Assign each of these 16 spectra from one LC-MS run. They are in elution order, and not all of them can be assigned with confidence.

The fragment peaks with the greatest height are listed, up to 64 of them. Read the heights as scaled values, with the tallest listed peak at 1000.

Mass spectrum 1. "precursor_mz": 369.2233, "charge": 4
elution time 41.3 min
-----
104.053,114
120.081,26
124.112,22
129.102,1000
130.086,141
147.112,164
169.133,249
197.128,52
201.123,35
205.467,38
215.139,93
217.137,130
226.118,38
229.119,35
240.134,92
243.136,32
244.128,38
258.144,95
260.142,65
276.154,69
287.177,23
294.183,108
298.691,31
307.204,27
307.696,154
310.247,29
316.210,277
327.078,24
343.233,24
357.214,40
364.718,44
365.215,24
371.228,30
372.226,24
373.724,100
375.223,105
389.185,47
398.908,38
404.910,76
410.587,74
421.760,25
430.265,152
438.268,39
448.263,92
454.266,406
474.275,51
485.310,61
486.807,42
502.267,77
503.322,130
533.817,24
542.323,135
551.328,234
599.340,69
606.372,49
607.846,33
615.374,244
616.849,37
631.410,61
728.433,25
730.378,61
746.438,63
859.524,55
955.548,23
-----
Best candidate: LMKEILDKKVEK [confident]
Mods: none
Molecular formula: C66H120N16O19S
Monoisotopic mass: 1472.8636 Da
Precursor mass error: +0.3 ppm
Marked peaks:
129.10 y1-18
454.27 y11^3
316.21 y5^2
615.37 y10^2
551.33 y9^2
147.11 y1
307.70 y5-17^2
430.27 y7^2
130.09 y1-17
542.32 y9-18^2
217.14 a2
503.32 y4
104.05 M immonium
375.22 y3
373.72 y6^2
258.14 y2-18
215.14 internal EI-28
502.27 b4
410.59 y10^3
276.15 y2
260.14 internal MK
746.44 y6
485.31 y4-18
631.41 y5
859.52 y7
474.28 a4
606.37 y10-18^2
389.19 internal MKE
364.72 b6^2
486.81 y8^2
357.21 y3-18
244.13 internal DK
229.12 internal LD
201.12 internal LD-28
243.14 internal EI
371.23 internal KEI
307.20 y5-18^2
728.43 b6
365.22 y6-17^2
372.23 internal DKK
287.18 y7^3

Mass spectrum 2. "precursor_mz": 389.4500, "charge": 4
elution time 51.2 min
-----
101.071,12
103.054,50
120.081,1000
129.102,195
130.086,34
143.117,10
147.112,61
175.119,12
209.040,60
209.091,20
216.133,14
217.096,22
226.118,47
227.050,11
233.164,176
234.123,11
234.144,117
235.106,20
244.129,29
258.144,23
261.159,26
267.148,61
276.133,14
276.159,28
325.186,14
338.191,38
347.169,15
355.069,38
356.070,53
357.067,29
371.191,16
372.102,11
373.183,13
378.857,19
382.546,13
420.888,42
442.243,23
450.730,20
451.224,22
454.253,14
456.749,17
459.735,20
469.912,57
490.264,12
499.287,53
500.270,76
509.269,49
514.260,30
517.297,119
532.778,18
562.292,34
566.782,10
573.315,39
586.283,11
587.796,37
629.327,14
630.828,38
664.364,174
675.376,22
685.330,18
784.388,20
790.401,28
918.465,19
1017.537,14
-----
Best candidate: FFDKVQDLGRDSK [fairly confident]
Mods: none
Molecular formula: C69H107N19O22
Monoisotopic mass: 1553.7838 Da
Precursor mass error: -8.3 ppm
Protein match: Adhesion G protein-coupled receptor E5 (ADGRE5, P48960)
Species: Homo sapiens
Marked peaks:
120.08 F immonium
129.10 y1-18
234.14 y2
147.11 y1
267.15 a2
469.91 y12^3
509.27 y9^2
420.89 y11^3
573.32 y10^2
338.19 y6^2
630.83 y11^2
562.29 y5
130.09 y1-17
244.13 internal DK
790.40 y7
442.24 internal DLGR
675.38 y6
451.22 y8-17^2
450.73 y8-18^2
459.74 y8^2
918.47 y8
1017.54 y9
216.13 y2-18
382.55 y10^3
101.07 Q immonium
490.26 internal FDKV

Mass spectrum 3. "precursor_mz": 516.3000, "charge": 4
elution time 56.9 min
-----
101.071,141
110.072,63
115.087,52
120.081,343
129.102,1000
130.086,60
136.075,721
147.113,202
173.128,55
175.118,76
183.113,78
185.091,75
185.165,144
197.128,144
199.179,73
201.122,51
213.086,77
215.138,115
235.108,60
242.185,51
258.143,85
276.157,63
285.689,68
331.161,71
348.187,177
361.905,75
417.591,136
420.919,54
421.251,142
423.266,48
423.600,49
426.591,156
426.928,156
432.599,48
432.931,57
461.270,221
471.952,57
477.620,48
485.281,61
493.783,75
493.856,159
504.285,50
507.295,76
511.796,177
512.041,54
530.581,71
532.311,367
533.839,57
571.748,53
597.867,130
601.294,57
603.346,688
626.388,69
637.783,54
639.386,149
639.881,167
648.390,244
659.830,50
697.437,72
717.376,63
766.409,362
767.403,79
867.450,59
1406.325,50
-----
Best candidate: RKAELVKLQQTYAALNSK as its M+1 isotope [fairly confident]
Mods: none
Molecular formula: C91H157N27O27
Monoisotopic mass: 2060.1742 Da
Protein match: Ras GTPase-activating-like protein IQGAP1 (IQGAP1, P46940)
Species: Homo sapiens
Marked peaks:
129.10 y1-18
136.08 Y immonium
603.35 y6
532.31 y5
766.41 y7
648.39 b11^2
461.27 y4
147.11 y1
511.80 parent-17^4
348.19 y3
639.88 b11-17^2
639.39 b11-18^2
101.07 Q immonium
597.87 b10^2
258.14 y5-17^2
697.44 b6
331.16 y3-17
485.28 b4
235.11 internal YA
130.09 y1-17
867.45 y8
533.84 b9^2
432.93 b11^3 iso1
242.19 internal KL
432.60 b11^3

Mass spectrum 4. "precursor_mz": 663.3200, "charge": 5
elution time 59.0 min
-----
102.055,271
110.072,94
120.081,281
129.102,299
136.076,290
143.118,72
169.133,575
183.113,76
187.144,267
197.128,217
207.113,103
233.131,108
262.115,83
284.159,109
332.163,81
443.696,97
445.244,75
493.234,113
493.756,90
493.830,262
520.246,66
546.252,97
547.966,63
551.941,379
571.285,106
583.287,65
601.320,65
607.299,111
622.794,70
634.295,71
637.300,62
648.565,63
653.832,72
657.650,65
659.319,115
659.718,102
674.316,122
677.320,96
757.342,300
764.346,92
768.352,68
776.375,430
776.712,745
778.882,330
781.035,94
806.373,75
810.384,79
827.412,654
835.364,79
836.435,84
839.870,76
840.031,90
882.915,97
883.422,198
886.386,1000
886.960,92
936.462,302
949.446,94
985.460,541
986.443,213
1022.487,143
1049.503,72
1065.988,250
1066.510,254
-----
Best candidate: SRPSEAEEVPVSFDQPPEGSHLPC[Carbamidomethyl]YNKVR as its M+1 isotope [fairly confident]
Mods: carbamidomethylation on C24
Molecular formula: C143H219N41O48S
Monoisotopic mass: 3310.5677 Da
Protein match: CapZ-interacting protein (RCSD1, Q6JBY9)
Species: Homo sapiens
Marked peaks:
886.39 b8
776.71 y20^3 iso1
827.41 y14^2
169.13 internal VP-28
985.46 b9
776.38 y20^3
551.94 y14^3
778.88 y13^2
936.46 y7
757.34 b7
136.08 Y immonium
120.08 F immonium
102.06 E immonium
1065.99 y18^2
197.13 internal VP
883.42 y15-17^2 iso1
1022.49 y17^2
674.32 internal PVSFDQ
493.23 b9^2
284.16 internal PVS
659.72 parent-17^5
882.92 y15-17^2
443.70 b8^2
546.25 internal PVSFD
110.07 H immonium

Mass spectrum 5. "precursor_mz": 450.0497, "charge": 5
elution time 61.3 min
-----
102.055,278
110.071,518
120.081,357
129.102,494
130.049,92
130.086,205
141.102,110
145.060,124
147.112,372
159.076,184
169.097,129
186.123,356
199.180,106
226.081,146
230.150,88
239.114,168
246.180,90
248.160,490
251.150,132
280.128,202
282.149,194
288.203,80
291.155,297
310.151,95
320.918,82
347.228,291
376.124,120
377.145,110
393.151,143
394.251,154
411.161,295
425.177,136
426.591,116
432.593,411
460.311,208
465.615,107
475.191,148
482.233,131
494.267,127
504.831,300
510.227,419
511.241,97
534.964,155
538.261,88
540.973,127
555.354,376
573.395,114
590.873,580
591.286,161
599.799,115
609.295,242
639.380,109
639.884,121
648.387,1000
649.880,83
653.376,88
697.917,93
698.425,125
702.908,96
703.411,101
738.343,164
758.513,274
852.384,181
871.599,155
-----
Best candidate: DGTHVVENVDATHIGKLIVTK [confident]
Mods: none
Molecular formula: C98H164N28O32
Monoisotopic mass: 2245.2066 Da
Precursor mass error: +2.4 ppm
Protein match: Coagulation factor XIII A chain (F13A1, P00488)
Species: Homo sapiens
Marked peaks:
648.39 y12^2
590.87 y11^2
110.07 H immonium
129.10 y1-18
248.16 y2
510.23 b5
432.59 y12^3
555.35 y10^2
147.11 y1
186.12 internal GK
504.83 y9^2
411.16 b4
347.23 y3
102.06 E immonium
758.51 y7
609.30 b6
460.31 y4
130.09 y1-17
159.08 internal GT
852.38 b8
239.11 internal TH
738.34 b7
591.29 b6-18
871.60 y8
394.25 y11^3
393.15 b4-18
425.18 internal DATH
251.15 internal HI
482.23 a5
698.43 y13^2 iso1
145.06 a2
639.88 y12-18^2 iso1
573.40 y5
639.38 y12-18^2
465.62 y13^3
310.15 internal ATH
697.92 y13^2
230.15 y2-18

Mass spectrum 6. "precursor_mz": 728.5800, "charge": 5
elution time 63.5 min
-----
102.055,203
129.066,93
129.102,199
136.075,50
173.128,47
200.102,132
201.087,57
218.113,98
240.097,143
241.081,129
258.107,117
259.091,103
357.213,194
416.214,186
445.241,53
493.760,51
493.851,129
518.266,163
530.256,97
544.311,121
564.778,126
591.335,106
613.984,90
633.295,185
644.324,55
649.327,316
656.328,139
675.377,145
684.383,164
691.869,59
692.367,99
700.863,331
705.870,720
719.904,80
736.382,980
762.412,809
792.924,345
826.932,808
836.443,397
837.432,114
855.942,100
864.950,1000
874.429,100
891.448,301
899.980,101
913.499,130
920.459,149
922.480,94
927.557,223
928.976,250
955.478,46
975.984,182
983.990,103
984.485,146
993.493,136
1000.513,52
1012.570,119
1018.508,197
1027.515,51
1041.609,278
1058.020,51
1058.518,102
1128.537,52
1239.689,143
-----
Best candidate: KLDPAQSASRENLLEEQGSIALRQEQIDNQTR as its M+1 isotope [fairly confident]
Mods: none
Molecular formula: C150H253N49O56
Monoisotopic mass: 3636.8456 Da
Protein match: Spectrin alpha chain, non-erythrocytic 1 (SPTAN1, Q13813)
Species: Homo sapiens
Marked peaks:
864.95 y15^2
736.38 y12^2
762.41 b14^2
826.93 b15^2
705.87 b13^2
836.44 y14^2
792.92 y13^2
700.86 y11^2
649.33 b12^2
891.45 b16^2
928.98 y16^2
102.06 E immonium
1018.51 b19-18^2
357.21 b3
633.30 y5
518.27 y4
920.46 y16-17^2
984.49 y17-18^2
240.10 internal EQ-18
656.33 b18^3
993.49 y17^2
200.10 internal AQ
241.08 internal EE-18
258.11 internal EQ
983.99 b18^2
259.09 internal EE
1058.52 y18^2 iso1
874.43 y7
855.94 y15-18^2
692.37 y11-18^2 iso1
691.87 y11-18^2
644.32 y10^2
1058.02 y18^2
1027.52 b19^2
955.48 b17^2

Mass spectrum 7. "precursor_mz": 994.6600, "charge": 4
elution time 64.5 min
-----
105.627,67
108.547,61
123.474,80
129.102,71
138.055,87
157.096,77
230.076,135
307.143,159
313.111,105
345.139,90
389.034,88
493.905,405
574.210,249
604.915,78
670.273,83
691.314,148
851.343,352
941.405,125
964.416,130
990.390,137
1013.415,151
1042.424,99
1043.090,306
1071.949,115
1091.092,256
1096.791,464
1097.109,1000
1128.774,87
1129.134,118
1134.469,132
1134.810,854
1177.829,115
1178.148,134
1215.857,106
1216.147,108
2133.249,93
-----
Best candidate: DNTNEIYSGKFC[Carbamidomethyl]EC[Carbamidomethyl]DNFNC[Carbamidomethyl]DRSN[Deamidated]GLIC[Carbamidomethyl]GGNGVC[Carbamidomethyl]K [leaning] or DNTNEIYSGKFC[Carbamidomethyl]EC[Carbamidomethyl]DNFN[Deamidated]C[Carbamidomethyl]DRSNGLIC[Carbamidomethyl]GGNGVC[Carbamidomethyl]K [doubtful]
The fragments leave the site open.
Protein match: Integrin beta-1 (ITGB1, P05556)
Species: Homo sapiens
Marked peaks, assuming the first:
1097.11 y28^3
1134.81 y29^3
851.34 y8
574.21 b5
307.14 y2
691.31 y7
990.39 parent-17^4
230.08 b2
964.42 y9
941.41 y17^2
1071.95 y19^2
1177.83 y30^3
1215.86 y31^3
313.11 b3-18
1042.42 b26^3
345.14 internal TNE
670.27 b6-17
157.10 internal GV
129.10 y1-18

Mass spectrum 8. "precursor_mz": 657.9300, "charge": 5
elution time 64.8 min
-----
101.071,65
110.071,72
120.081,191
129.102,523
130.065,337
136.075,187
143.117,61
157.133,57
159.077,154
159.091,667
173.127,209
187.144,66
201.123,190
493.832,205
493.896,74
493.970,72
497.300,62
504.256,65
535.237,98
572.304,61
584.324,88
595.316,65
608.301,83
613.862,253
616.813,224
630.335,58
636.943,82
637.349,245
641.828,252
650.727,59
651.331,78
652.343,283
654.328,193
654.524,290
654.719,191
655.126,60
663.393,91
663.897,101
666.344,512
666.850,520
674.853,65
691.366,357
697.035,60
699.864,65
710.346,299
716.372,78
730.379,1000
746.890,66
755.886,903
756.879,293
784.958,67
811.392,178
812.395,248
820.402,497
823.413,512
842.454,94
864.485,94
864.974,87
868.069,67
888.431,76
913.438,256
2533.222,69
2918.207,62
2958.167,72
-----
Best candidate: MFREIRPNSTVQWEEVC[Carbamidomethyl]RPWVSGHRK as its M+1 isotope [fairly confident]
Mods: carbamidomethylation on C17
Molecular formula: C144H222N46O39S2
Monoisotopic mass: 3283.6244 Da
Protein match: Coagulation factor XIII A chain (F13A1, P00488)
Species: Homo sapiens
Marked peaks:
730.38 b12^2
755.89 y12^2
159.09 W immonium
129.10 y1-18
666.85 b11^2 iso1
823.41 b13^2
666.34 b11^2
820.40 y13^2
691.37 y11^2
654.52 parent-17^5 iso1
913.44 y14^2
641.83 y10^2
616.81 b10^2
173.13 internal TV-28
654.33 parent-17^5
120.08 F immonium
654.72 parent-17^5 iso2
201.12 internal TV
811.39 y13-18^2
584.32 y5
608.30 b10-17^2
110.07 H immonium
746.89 y12-18^2
101.07 Q immonium
504.26 y12^3
497.30 y4

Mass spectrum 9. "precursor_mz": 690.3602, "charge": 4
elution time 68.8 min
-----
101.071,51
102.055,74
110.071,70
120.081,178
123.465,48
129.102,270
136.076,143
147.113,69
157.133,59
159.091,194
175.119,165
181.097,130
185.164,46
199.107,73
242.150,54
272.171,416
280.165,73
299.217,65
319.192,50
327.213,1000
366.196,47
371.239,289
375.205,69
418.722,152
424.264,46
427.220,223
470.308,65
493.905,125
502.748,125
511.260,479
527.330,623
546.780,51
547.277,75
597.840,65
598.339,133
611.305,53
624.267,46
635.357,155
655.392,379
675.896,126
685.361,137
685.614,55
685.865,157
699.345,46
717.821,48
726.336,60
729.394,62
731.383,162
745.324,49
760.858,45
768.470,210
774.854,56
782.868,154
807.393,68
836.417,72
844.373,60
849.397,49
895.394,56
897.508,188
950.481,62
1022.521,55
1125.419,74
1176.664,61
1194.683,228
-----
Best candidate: RAVPPNNSNAAEDDLPTVELQGVVPR [confident]
Mods: none
Molecular formula: C117H192N36O41
Monoisotopic mass: 2757.4046 Da
Precursor mass error: +2.6 ppm
Protein match: Coagulation factor XIII A chain (F13A1, P00488)
Species: Homo sapiens
Marked peaks:
327.21 b3
527.33 y5
511.26 b10^2
272.17 y2
655.39 y6
371.24 y3
1194.68 y11
427.22 internal DLPT
768.47 y7
897.51 y8
175.12 y1
731.38 b7-18
685.87 parent-18^4
635.36 b6
782.87 b15^2
418.72 b8^2
181.10 internal PT-18
502.75 b10-17^2
102.06 E immonium
199.11 internal PT
375.21 b7^2
299.22 a3
597.84 y11^2
470.31 y4
950.48 b9
1176.66 y11-18
726.34 b14^2
242.15 internal LQ
611.31 b12^2
546.78 b11^2
101.07 Q immonium
717.82 b14-17^2
366.20 b7-18^2
424.26 b4

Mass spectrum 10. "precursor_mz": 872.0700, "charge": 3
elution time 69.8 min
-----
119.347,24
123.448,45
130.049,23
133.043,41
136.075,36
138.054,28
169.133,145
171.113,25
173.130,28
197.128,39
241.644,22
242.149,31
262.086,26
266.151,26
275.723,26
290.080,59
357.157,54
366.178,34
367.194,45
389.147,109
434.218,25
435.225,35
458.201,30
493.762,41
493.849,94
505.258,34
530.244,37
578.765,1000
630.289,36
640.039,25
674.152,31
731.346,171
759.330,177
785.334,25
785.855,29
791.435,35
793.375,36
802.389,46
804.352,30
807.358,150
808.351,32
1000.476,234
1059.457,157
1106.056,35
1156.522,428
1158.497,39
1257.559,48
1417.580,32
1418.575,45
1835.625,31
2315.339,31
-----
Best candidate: C[Carbamidomethyl]EVQLELQPVC[Carbamidomethyl]TPPC[Carbamidomethyl]APEAVC[Carbamidomethyl]R as its M+1 isotope [fairly confident]
Mods: carbamidomethylation on C1, carbamidomethylation on C11, carbamidomethylation on C15 and carbamidomethylation on C21
Molecular formula: C108H177N31O36S4
Monoisotopic mass: 2612.1855 Da
Protein match: Stabilin-1 (STAB1, Q9NY15)
Species: Homo sapiens
Marked peaks:
578.77 y10^2
1156.52 y10
1000.48 b8
759.33 b6
731.35 y6
1059.46 y9
807.36 y14^2
169.13 internal PV-28
389.15 b3
290.08 b2
357.16 internal PVC[Carbamidomethyl]
1257.56 y11
802.39 y7
1418.58 y12 iso1
133.04 a1
197.13 internal PV
530.24 y9^2
630.29 b5
366.18 y6^2
505.26 y4
1417.58 y12
242.15 internal QL
262.09 a2
171.11 internal AV
434.22 y3

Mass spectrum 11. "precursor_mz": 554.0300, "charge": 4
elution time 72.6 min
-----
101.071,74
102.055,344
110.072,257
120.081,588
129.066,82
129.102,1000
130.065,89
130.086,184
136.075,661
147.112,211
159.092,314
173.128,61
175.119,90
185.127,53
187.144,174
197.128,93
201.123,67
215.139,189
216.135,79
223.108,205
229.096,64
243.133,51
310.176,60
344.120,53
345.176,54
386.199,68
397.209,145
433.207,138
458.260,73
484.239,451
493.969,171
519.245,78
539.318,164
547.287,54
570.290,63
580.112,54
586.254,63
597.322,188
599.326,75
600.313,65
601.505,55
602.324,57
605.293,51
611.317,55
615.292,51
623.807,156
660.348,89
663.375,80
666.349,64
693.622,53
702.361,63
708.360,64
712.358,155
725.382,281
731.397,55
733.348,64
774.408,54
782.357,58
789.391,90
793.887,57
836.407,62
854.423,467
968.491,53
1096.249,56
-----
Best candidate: SKELTTEIDNNIEQISSYK as its M+1 isotope [fairly confident]
Mods: none
Molecular formula: C94H154N24O37
Monoisotopic mass: 2211.0907 Da
Protein match: Keratin, type I cytoskeletal 10 (KRT10, P13645)
Species: Homo sapiens
Marked peaks:
129.10 y1-18
136.08 Y immonium
854.42 y7
484.24 y4
102.06 E immonium
725.38 y6
147.11 y1
597.32 y5
130.09 y1-17
712.36 y12^2
397.21 y3
789.39 b7
660.35 b6
216.14 b2
101.07 Q immonium
458.26 b4
386.20 b7-18^2
708.36 y6-17
836.41 y7-18
310.18 y2
345.18 b3
344.12 internal DNN

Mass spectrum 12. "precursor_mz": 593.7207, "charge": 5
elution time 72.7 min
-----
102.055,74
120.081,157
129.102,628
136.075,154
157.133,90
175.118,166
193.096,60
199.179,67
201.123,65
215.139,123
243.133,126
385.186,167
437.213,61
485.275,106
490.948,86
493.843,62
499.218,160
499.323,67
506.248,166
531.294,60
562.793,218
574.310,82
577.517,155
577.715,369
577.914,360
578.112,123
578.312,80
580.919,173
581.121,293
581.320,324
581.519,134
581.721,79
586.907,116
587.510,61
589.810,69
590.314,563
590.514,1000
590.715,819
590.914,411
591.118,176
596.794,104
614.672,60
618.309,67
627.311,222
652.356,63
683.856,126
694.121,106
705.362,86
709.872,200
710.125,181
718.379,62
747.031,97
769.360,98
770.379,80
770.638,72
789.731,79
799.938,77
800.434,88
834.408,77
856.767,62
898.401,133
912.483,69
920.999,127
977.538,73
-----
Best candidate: KGVITVKDGKTLNDELEIIEGM[Oxidation]KFDR [fairly confident]
Mods: oxidation on M22
Molecular formula: C129H218N34O43S
Monoisotopic mass: 2963.5638 Da
Precursor mass error: +1.1 ppm
Protein match: 60 kDa heat shock protein, mitochondrial (HSPD1, P10809)
Species: Homo sapiens
Marked peaks:
590.51 parent-17^5 iso1
590.72 parent-17^5 iso2
590.31 parent-17^5
590.91 parent-17^5 iso3
581.32 parent-64^5 iso2
581.12 parent-64^5 iso1
627.31 y10^2
562.79 y9^2
580.92 parent-64^5
385.19 y6^2
506.25 y8^2
175.12 y1
120.08 F immonium
581.52 parent-64^5 iso3
898.40 y7
921.00 b17^2
683.86 y11^2
769.36 y6
747.03 y19^3
800.43 b15^2 iso1
705.36 y6-64
789.73 y20^3
799.94 b15^2
834.41 y7-64
102.06 E immonium
977.54 b18^2
912.48 b17-17^2
499.32 b5
618.31 y10-18^2
437.21 y3

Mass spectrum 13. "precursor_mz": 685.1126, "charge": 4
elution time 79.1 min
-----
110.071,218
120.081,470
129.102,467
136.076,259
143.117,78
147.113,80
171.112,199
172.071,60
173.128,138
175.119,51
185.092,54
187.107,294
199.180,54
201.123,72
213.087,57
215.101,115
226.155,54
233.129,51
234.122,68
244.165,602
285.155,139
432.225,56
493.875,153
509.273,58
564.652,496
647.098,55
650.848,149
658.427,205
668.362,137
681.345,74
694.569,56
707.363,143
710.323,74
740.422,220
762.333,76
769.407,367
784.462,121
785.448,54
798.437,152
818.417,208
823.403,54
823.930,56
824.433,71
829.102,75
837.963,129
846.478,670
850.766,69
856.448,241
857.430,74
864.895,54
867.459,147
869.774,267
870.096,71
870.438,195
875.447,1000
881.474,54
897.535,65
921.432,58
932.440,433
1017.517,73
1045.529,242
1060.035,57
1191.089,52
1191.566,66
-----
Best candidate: IGNFSTDIKDSKAYYHLLEQVAPK [fairly confident]
Mods: none
Molecular formula: C125H193N31O38
Monoisotopic mass: 2736.4123 Da
Precursor mass error: +3.3 ppm
Protein match: Plastin-2 (LCP1, P13796)
Species: Homo sapiens
Marked peaks:
875.45 y23^3
244.17 y2
120.08 F immonium
129.10 y1-18
769.41 y20^3
136.08 Y immonium
856.45 y22^3
110.07 H immonium
818.42 y21^3
171.11 b2
285.16 b3
668.36 y17^3
784.46 y7
147.11 y1
143.12 a2
897.54 y8
172.07 internal GN
432.23 b4
226.16 y2-18
881.47 y15^2

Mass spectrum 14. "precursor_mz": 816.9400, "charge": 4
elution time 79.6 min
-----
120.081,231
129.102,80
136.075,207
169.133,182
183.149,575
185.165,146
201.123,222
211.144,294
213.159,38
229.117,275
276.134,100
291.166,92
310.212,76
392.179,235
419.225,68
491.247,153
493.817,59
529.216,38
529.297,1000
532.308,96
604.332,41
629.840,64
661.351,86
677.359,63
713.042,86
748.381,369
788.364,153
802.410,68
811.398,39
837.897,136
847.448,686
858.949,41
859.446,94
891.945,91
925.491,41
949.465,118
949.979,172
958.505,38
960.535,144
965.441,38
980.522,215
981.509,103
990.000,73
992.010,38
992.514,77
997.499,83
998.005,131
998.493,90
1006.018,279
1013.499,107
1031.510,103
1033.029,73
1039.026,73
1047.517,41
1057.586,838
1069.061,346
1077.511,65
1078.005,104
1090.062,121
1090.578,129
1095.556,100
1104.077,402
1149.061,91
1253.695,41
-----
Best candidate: VEYVIGRYPQENKGTYIPVPIVSELQSGK as its M+1 isotope [fairly confident]
Mods: none
Molecular formula: C149H235N37O45
Monoisotopic mass: 3262.7238 Da
Protein match: Coagulation factor XIII A chain (F13A1, P00488)
Species: Homo sapiens
Marked peaks:
529.30 y10^2
1057.59 y10
847.45 y8
183.15 internal IP-28
1104.08 b19^2
748.38 y7
211.14 internal IP
1006.02 b17^2
229.12 b2
392.18 b3
201.12 a2
980.52 b8
136.08 Y immonium
491.25 b4
185.17 internal VI-28
960.54 y9
998.01 b17-17^2 iso1
949.47 b16^2
1095.56 b19-17^2
532.31 y5
291.17 y3
661.35 b6
997.50 b17-17^2
129.10 y1-18
310.21 internal IPV
419.23 y4
604.33 b5
1253.70 y12
213.16 internal VI

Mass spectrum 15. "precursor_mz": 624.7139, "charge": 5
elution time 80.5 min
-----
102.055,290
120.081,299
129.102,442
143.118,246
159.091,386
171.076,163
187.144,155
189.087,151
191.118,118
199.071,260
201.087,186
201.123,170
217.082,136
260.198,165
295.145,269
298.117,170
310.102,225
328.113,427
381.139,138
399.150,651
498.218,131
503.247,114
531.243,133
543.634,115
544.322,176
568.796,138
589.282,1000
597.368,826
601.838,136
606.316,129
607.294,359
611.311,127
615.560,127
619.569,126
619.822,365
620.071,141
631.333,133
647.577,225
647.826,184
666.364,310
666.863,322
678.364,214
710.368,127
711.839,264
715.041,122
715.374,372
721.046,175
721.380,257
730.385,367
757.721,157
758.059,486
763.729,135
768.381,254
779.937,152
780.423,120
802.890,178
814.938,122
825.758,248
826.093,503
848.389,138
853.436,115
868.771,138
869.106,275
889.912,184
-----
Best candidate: ESEAVEWQQKAQM[Oxidation]VQEDLEKTRAELK [confident]
Mods: oxidation on M13
Molecular formula: C132H215N37O48S
Monoisotopic mass: 3118.5241 Da
Precursor mass error: +2.9 ppm
Protein match: Moesin (MSN, P26038)
Species: Homo sapiens
Marked peaks:
399.15 b4-18
826.09 y20^3 iso1
129.10 y1-18
328.11 b3-18
159.09 W immonium
730.39 y12^2
666.86 y11^2 iso1
666.36 y11^2
102.06 a1
869.11 y21^3 iso1
199.07 b2-18
721.38 y12-18^2
825.76 y20^3
678.36 y17^3
544.32 y9^2
721.05 y18^3
260.20 y2
779.94 y13^2
189.09 a2
868.77 y21^3
217.08 b2
601.84 y10^2
763.73 y19^3
498.22 b5-18
853.44 y14^2

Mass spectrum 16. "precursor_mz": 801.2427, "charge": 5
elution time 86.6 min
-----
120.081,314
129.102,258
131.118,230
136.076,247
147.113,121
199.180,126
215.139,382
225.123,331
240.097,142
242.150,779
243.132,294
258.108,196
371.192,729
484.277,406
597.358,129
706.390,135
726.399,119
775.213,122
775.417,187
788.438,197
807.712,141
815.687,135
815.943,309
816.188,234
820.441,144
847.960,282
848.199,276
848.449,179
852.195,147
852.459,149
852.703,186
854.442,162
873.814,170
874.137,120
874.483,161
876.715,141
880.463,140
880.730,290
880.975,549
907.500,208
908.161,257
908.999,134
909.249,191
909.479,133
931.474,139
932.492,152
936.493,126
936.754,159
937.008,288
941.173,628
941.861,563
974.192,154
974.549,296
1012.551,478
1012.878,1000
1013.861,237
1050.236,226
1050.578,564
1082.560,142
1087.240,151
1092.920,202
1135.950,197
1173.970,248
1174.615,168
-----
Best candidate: IQEIIEQLDVTTSEYEKEKLNERLAKLSDGVAVLK [fairly confident]
Mods: none
Molecular formula: C176H297N45O60
Monoisotopic mass: 4001.1572 Da
Precursor mass error: +5.0 ppm
Protein match: 60 kDa heat shock protein, mitochondrial (HSPD1, P10809)
Species: Homo sapiens
Marked peaks:
1012.88 y27^3 iso1
242.15 b2
371.19 b3
941.17 y25^3
1050.58 y28^3 iso1
1012.55 y27^3
484.28 b4
225.12 b2-17
129.10 y1-18
136.08 Y immonium
1050.24 y28^3
907.50 y24^3
1092.92 y29^3
788.44 y8
1135.95 y30^3
873.81 y23^3
974.19 y26^3
1082.56 b9
597.36 b5
147.11 y1
726.40 b6

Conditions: Sample species: Homo sapiens. Sample details: clinical group: acute myeloid leukemia; method: Q Exactive LC-MS/MS. Proteins were proteolysed with trypsin. Dissociation method: HCD.